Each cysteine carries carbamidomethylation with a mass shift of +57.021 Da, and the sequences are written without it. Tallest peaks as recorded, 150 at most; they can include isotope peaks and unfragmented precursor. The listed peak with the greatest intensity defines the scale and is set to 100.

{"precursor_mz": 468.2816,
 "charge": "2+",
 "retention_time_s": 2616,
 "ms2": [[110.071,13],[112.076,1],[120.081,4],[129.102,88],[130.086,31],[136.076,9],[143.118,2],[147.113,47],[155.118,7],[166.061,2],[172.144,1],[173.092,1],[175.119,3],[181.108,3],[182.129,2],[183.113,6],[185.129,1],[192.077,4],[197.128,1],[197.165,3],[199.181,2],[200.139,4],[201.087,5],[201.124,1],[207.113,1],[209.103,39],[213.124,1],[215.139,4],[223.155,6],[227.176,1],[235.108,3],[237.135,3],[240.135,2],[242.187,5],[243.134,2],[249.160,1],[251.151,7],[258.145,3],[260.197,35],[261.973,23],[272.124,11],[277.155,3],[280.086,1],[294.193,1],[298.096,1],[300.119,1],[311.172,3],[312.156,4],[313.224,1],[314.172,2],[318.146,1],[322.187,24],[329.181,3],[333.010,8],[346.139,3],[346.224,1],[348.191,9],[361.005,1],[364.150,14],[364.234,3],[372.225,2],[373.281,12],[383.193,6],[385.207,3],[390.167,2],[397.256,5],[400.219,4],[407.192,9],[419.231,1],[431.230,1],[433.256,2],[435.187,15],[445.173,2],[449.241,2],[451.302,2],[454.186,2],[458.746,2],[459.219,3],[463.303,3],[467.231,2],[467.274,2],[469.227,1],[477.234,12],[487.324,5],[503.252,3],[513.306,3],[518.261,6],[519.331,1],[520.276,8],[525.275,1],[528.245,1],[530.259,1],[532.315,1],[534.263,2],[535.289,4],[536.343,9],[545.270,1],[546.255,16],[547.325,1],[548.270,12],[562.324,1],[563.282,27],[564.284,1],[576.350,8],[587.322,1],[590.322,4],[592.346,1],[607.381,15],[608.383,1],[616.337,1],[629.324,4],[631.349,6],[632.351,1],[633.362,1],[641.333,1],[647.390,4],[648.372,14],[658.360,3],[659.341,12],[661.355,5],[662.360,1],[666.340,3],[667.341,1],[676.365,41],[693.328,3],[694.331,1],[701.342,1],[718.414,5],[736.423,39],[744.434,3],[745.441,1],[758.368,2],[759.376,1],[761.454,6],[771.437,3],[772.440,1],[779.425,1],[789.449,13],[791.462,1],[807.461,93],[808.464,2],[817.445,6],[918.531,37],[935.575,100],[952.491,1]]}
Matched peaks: y1 = 147.113; y2 = 260.197; y3 = 373.281; y4 = 536.343; y5 = 607.381; y6 = 736.423; y7 = 807.461; b2 = 200.139; b3 = 329.181; b4 = 400.219; b5 = 563.282; b6 = 676.365; b7 = 789.449; y1-H2O = 129.102; y1-NH3 = 130.086; y2-H2O = 242.187; y6-H2O = 718.414; b2-H2O = 182.129; b2-NH3 = 183.113; b3-H2O = 311.172; b3-NH3 = 312.156; b4-NH3 = 383.193; b5-H2O = 545.270; b5-NH3 = 546.255; b6-H2O = 658.360; b6-NH3 = 659.341; b7-H2O = 771.437; a2 = 172.144; a4 = 372.225; a5 = 535.289; a6 = 648.372; a7 = 761.454; internal AE-CO = 173.092; internal LL-CO = 199.181; internal AE = 201.087; internal AY-CO = 207.113; internal LL = 227.176; internal AY = 235.108; internal YL-CO = 249.160; internal AEA = 272.124; internal YL = 277.155; internal EAY-H2O = 346.139; internal AYL = 348.191; internal EAY = 364.150; internal AEAY = 435.187; internal EAYL = 477.234; immonium Y = 136.076; b5 iso1 = 564.284; y5 iso1 = 608.383; b7-H2O iso1 = 772.440; y7 iso1 = 808.464
Call: KAEAYLLK
Confidence in the match: 99%
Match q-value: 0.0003 | Measured neutral mass: 934.549 Da

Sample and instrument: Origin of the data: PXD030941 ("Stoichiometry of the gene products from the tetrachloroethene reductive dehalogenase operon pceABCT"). Peptides were produced with trypsin as the protease. The mass spectrometer was Orbitrap Exploris 480.